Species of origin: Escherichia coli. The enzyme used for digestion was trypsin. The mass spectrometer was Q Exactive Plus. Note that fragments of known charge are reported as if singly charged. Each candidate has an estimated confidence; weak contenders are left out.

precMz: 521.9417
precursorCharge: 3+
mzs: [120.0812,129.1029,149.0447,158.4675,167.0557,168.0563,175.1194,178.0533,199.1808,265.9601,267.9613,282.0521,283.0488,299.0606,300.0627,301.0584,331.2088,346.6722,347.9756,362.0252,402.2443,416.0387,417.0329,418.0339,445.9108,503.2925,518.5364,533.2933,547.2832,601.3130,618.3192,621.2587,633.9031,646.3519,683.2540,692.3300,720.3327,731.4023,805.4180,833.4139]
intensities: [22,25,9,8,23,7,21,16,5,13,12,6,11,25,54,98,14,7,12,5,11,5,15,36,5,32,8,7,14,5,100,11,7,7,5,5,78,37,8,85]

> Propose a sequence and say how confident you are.
1. DGREYVLIDTAGVR (99%)

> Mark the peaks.
175.1194,y1
331.2088,y3
402.2443,y4
503.2925,y5
618.3192,y6
621.2587,b5
692.3300,a6
720.3327,b6
731.4023,y7
805.4180,a7
833.4139,b7

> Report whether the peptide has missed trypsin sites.
1 altogether: after R3.

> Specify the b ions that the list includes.
b5, b6 and b7.

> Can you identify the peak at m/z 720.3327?
Peak m/z 720.3327 -> b6: the first 6 residues (DGREYV), charge 1+.